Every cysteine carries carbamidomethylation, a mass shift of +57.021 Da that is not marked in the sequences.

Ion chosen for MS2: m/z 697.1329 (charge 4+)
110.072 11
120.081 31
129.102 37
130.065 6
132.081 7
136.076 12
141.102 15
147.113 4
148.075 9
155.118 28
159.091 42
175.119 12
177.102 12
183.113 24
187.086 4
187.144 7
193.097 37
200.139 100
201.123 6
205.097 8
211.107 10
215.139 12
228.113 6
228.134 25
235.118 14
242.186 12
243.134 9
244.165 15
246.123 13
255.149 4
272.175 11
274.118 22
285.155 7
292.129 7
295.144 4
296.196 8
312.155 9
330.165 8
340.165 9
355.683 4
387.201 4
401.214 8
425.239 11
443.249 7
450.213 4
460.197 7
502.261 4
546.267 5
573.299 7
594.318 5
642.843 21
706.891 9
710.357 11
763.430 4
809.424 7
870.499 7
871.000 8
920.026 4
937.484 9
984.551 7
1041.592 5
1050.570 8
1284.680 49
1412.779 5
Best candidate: NIGFSWIEVTILKPHLQVHATPER (0.99)
Theoretical neutral mass: 2784.5075 Da
Backbone bonds with an ion: 17 of 23
Precursor neutral mass: 2784.502 Da
Marked peaks: 110.072: Imm-H | 120.081: Imm-F | 159.091: Imm-W | 175.119: y1 | 177.102: int(GF-CO) | 183.113: int(VT-H2O) | 187.144: int(TI-CO) | 200.139: a2 | 201.123: int(VT) | 205.097: int(GF) | 211.107: b2-NH3 | 215.139: int(TI) | 228.134: b2 | 235.118: int(PH) | 242.186: int(LK) | 243.134: int(IE) | 246.123: int(SW-CO) | 274.118: int(SW) | 285.155: b3 | 292.129: int(GFS) | 312.155: int(EVT-H2O) | 330.165: int(EVT) | 355.683: y6(2+) | 387.201: int(SWI) | 401.214: y3 | 443.249: int(IEVT) | 502.261: y4 | 573.299: y5 | 594.318: y10(2+) | 642.843: y11(2+) | 706.891: y12(2+) | 710.357: y6 | 763.430: y13(2+) | 809.424: y7 | 870.499: y15(2+) | 871.000: y15(2+) iso1 | 920.026: y16(2+) | 937.484: y8 | 984.551: y17(2+) | 1050.570: y9 | 1284.680: y11 | 1412.779: y12

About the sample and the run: Sample source (organism): Rattus norvegicus. Recorded for this sample: method: nanoLC-MS/MS, data-dependent acquisition, label-free. The peptides come from proteins digested with trypsin.